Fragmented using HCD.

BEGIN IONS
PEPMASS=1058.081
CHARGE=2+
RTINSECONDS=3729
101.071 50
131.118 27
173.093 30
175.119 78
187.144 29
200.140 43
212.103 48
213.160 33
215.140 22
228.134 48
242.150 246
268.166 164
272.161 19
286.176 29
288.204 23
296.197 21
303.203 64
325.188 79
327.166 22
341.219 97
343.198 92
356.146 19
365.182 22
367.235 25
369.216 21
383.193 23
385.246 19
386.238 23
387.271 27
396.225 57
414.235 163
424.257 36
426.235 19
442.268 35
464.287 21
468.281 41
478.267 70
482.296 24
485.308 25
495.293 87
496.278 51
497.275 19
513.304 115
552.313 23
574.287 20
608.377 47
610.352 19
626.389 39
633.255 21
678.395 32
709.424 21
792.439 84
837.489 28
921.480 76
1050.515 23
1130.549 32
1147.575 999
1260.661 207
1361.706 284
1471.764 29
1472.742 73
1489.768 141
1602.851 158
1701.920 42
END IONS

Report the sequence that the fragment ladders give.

Precursor m/z = 1058.081, charge = 2+, neutral mass = 2114.147 Da.

Series: y; read from: C-terminus; start: water plus a proton (19.018):
y1 175.119: +156.101 = R
y2 288.204: +113.085 = L/I
y3 387.271: +99.067 = V
y5 678.395: +291.124 = possibly Q + Y
y6 792.439: +114.044 = N
y7 921.480: +129.041 = E
y8 1050.515: +129.035 = E
y9 1147.575: +97.060 = P
y10 1260.661: +113.086 = L/I
y11 1361.706: +101.045 = T
y12 1489.768: +128.062 = Q
y13 1602.851: +113.083 = L/I
y14 1701.920: +99.069 = V
End of the y ladder to MH+: 413.23 = unidentified residues

b series from the N-terminal end, starting value H+ (1.007):
b2 173.093: +172.086 = possibly A + T
b3 286.176: +113.083 = L/I
b4 414.235: +128.059 = Q
b5 513.304: +99.069 = V
b6 626.389: +113.085 = L/I

Together the steps give [172.086]LQVLQTLPEEN[291.124]VLR, with each open stretch written as its mass. L stands for leucine or isoleucine, which have the same mass.

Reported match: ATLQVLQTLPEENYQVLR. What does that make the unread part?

The gap of 172.086 is AT, calculated 172.085.
The gap of 291.124 is YQ, calculated 291.122.
Whole peptide: calculated 2114.137 Da, measured 2114.147.

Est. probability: 99%
Identified fragments:
mz,ion
101.071,imm Q
173.093,b2
175.119,y1
187.144,TL-CO internal
200.140,QV-CO internal
213.160,VL internal
215.140,TL internal
228.134,QV internal
242.150,LQ internal
268.166,b3-H2O
286.176,b3
288.204,y2
325.188,TLQ-H2O internal
341.219,LQV internal
343.198,TLQ internal
356.146,PEE internal
386.238,a4
387.271,y3
396.225,b4-H2O
414.235,b4
442.268,TLQV internal
485.308,a5
495.293,b5-H2O
496.278,b5-NH3
513.304,b5
574.287,y9^2
608.377,b6-H2O
626.389,b6
633.255,PEENY internal
678.395,y5
792.439,y6
837.489,b8-H2O
921.480,y7
1050.515,y8
1130.549,y9-NH3
1147.575,y9
1260.661,y10
1361.706,y11
1471.764,y12-H2O
1472.742,y12-NH3
1489.768,y12
1602.851,y13
1701.920,y14